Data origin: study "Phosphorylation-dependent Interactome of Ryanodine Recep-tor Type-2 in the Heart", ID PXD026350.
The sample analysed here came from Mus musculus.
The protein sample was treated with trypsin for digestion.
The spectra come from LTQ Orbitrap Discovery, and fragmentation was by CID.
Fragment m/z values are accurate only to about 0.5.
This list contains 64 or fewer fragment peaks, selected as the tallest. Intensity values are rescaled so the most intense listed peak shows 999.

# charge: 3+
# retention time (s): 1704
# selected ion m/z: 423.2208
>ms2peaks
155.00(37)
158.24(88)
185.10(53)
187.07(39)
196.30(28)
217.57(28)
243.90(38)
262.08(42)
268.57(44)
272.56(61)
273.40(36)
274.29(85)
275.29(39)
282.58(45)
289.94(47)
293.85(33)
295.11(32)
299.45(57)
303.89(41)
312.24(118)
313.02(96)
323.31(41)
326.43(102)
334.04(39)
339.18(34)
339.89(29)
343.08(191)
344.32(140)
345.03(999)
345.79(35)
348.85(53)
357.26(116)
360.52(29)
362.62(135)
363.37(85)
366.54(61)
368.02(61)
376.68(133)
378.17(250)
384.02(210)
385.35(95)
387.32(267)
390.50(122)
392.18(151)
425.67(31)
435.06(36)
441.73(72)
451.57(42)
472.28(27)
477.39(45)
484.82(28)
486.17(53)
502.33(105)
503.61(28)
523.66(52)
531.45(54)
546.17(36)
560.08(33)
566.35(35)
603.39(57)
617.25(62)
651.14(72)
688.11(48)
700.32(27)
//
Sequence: [Carbamidomethyl]-HKQEADDIVR
Confidence in the match: 45%
Runners-up: H[Carbamidomethyl]KQEADDIVR, 25%
Assigned peaks for the first candidate:
| m/z | ion |
|---|---|
| 274.29 | y2 |
| 323.31 | b2 |
| 326.43 | b5(2+) |
| 345.03 | y6(2+) |
| 384.02 | b6(2+) |
| 387.32 | y3 |
| 502.33 | y4 |
| 617.25 | y5 |